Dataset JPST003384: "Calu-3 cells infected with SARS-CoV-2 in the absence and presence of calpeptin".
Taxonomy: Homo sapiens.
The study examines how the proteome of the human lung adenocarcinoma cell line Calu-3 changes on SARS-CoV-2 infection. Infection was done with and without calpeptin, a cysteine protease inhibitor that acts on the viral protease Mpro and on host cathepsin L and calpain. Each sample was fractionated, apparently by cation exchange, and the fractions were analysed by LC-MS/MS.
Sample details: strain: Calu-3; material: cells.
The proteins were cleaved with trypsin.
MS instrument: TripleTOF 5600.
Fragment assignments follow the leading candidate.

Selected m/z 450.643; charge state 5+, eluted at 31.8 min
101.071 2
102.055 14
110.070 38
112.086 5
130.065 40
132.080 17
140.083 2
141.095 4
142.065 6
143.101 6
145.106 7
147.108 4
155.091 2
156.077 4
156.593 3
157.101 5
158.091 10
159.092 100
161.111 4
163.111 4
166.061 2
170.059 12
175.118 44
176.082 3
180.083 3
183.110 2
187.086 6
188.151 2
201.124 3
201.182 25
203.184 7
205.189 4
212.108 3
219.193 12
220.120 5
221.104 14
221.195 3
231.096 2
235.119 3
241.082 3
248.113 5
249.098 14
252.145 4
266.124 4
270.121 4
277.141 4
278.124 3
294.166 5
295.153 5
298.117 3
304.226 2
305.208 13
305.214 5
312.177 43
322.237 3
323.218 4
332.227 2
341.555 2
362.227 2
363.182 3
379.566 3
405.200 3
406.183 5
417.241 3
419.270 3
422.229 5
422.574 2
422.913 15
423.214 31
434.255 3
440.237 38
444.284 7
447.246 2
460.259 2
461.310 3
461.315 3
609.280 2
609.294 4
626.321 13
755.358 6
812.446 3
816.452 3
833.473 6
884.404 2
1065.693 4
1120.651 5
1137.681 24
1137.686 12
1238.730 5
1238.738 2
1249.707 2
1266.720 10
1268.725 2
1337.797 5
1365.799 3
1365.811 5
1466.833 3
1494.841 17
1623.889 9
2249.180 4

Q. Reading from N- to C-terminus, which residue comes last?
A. Arginine, symbol R.

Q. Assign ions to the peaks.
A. 175.118 -> y(1), 312.177 -> y(2), 156.593 -> y(2)++, 440.237 -> y(3), 626.321 -> y(4), 755.358 -> y(5), 884.404 -> y(6), 461.315 -> b(1), 341.555 -> b(3)+++, 1137.686 -> b(4), 1266.720 -> b(5), 422.913 -> b(5)+++, 1365.799 -> b(6), 1494.841 -> b(7), 1623.889 -> b(8), 812.446 -> b(8)++, 158.091 -> y(1)-NH3, 294.166 -> y(2)-H2O, 295.153 -> y(2)-NH3, 422.229 -> y(3)-H2O, 423.214 -> y(3)-NH3, 212.108 -> y(3)-NH3++, 609.294 -> y(4)-NH3, 1120.651 -> b(4)-NH3, 1249.707 -> b(5)-NH3, 1238.738 -> a(5), 1337.797 -> a(6), 2249.180 -> p, 266.124 -> internal QH, 101.071 -> Q immonium, 102.055 -> E immonium, 110.070 -> H immonium, 112.086 -> R-NH3 immonium, 159.092 -> W immonium, 305.214 -> cleaved tag

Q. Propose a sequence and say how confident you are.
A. {"[iTRAQ8plex]-RK[iTRAQ8plex]EDEVEEWQHR": 0.99}

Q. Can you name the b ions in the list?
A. b1, b3, b4, b5, b6, b7 and b8.

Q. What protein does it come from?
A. Ezrin (EZR, P15311), residues 437 to 448.